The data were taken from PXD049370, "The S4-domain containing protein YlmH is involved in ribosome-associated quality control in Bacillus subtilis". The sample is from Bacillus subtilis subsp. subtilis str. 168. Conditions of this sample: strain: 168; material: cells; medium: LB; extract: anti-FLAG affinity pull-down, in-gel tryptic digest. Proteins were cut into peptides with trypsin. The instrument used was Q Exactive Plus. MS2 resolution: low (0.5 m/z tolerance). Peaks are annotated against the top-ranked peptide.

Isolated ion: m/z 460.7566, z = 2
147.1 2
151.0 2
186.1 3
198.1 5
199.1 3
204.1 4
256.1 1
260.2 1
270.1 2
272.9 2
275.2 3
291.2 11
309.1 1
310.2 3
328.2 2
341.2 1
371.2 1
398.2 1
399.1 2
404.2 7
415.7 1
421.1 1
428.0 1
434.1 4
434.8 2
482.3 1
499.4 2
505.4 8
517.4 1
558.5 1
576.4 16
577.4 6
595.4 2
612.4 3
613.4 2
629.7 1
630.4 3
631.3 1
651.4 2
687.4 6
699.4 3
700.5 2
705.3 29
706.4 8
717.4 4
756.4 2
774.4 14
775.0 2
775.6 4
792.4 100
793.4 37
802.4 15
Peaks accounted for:
ion	m/z
y1 +K	147.1
y2 +G	204.1
y3 +S	291.2
y4 +L	404.2
y5 +T	505.4
y6 +A	576.4
y7 +E	705.3
y8 +S	792.4
b6	630.4
b7 +S	717.4
b8 +G	774.4
y2-H2O	186.1
y7-H2O	687.4
b2-H2O	198.1
b3-NH3	328.2
b4-NH3	399.1
b6-H2O	612.4
b7-H2O	699.4
b8-H2O	756.4
y6 iso1	577.4
b6 iso1	631.3
y7 iso1	706.4
y8 iso1	793.4
Best candidate: KSEATLSGK 99%
Theoretical neutral mass: 919.4975 Da | Precursor error: +1.3 ppm | Matched intensity: 80% | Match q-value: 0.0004 | Source protein: DNA topoisomerase 4 subunit B (parE, Q59192) | Protein positions: 403-411 | Species: Bacillus subtilis | Residues whose order the peaks leave open: none